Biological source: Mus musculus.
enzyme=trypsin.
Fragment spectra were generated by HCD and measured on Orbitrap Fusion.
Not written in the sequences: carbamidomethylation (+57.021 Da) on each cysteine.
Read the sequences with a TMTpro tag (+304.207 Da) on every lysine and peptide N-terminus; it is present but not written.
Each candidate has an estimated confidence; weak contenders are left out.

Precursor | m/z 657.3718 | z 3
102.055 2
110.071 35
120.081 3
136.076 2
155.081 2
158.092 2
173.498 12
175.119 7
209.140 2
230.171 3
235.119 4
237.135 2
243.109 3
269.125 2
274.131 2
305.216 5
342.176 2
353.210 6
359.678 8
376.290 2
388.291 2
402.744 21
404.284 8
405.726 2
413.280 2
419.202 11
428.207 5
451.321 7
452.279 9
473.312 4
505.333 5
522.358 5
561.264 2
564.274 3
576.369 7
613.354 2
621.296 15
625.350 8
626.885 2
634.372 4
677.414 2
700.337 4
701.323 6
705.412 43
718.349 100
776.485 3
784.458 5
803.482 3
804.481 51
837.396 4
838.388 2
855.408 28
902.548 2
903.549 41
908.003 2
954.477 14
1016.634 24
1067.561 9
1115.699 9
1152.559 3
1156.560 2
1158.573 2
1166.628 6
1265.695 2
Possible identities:
1. VTAEVVLVHPGGGSTSR (prob. 0.99)
Elemental formula: C79[13C]7H145N23[15N]2O27 | Precursor error: +0.9 ppm | Bond coverage: 12 of 16 | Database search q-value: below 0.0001 | Source protein: Dolichyl-diphosphooligosaccharide--protein glycosyltransferase subunit 1 (Rpn1, Q91YQ5) | Position in protein: 50-66 | Species: Mus musculus
Peak identities: y1 = 175.119, y6 = 564.274, y7 = 621.296, y8 = 718.349, y8++ = 359.678, y9 = 855.408, y9++ = 428.207, y10 = 954.477, y11 = 1067.561, y12 = 1166.628, y13 = 1265.695, b1 = 404.284, b2 = 505.333, b3 = 576.369, b4 = 705.412, b5 = 804.481, b6 = 903.549, b7 = 1016.634, b8 = 1115.699, b9++ = 626.885, y1-NH3 = 158.092, y6-NH3++ = 274.131, y8-H2O = 700.337, y8-NH3 = 701.323, y9-H2O = 837.396, y9-NH3 = 838.388, y9-H2O++ = 419.202, a1 = 376.290, a4 = 677.414, a5 = 776.485, internal-PG = 155.081, internal-VH-CO = 209.140, internal-HP = 235.119, internal-VH = 237.135, internal-PGGG = 269.125, immonium E = 102.055, immonium H = 110.071, intact tag = 305.216